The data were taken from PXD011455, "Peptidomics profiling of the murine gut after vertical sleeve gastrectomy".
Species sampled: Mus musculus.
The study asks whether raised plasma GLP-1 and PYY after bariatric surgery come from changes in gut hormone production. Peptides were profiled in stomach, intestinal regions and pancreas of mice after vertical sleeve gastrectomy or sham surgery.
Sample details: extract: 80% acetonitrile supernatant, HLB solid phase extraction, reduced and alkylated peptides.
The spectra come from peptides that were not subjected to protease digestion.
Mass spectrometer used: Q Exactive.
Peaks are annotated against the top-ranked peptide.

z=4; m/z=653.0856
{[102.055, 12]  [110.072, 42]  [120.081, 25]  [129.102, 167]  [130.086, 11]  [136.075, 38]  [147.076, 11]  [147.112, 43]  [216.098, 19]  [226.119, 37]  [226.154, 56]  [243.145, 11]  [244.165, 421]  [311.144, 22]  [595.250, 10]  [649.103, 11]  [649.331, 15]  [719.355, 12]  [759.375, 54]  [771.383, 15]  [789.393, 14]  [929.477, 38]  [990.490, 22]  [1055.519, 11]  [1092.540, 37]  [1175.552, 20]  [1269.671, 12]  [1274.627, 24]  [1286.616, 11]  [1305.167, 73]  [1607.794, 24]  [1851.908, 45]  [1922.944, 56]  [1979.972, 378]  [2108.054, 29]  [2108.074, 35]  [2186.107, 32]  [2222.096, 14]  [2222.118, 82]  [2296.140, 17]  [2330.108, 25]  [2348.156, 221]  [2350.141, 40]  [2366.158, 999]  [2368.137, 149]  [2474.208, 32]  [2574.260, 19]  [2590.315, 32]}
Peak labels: 147.112 (y1) | 244.165 (y2) | 1175.552 (b12) | 1274.627 (b13) | 719.355 (b14²⁺) | 1607.794 (b16) | 2366.158 (b22) | 789.393 (b22³⁺) | 129.102 (y1-H2O) | 130.086 (y1-NH3) | 226.154 (y2-H2O) | 2348.156 (b22-H2O) | 1305.167 (precursor²⁺) | 216.098 (SQ internal) | 243.145 (NK internal) | 759.375 (PRQVYD internal) | 136.075 (Y immonium)
Candidate peptides: {"GSNKGASQRGMTVYGLPRQVYDPK": 0.90}
Modified residues: none
Elemental formula: C112H181N35O35S
Calculated mass: 2608.3180 Da
Error: -1.8 ppm
Bond coverage: 6 of 23
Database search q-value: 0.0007
Protein match: Calponin-1 (Cnn1, Q08091)
Taxon: Mus musculus
Measured neutral mass: 2608.313 Da
Order not fixed by the main ion series: G1-T12, G15-L16, P17-D22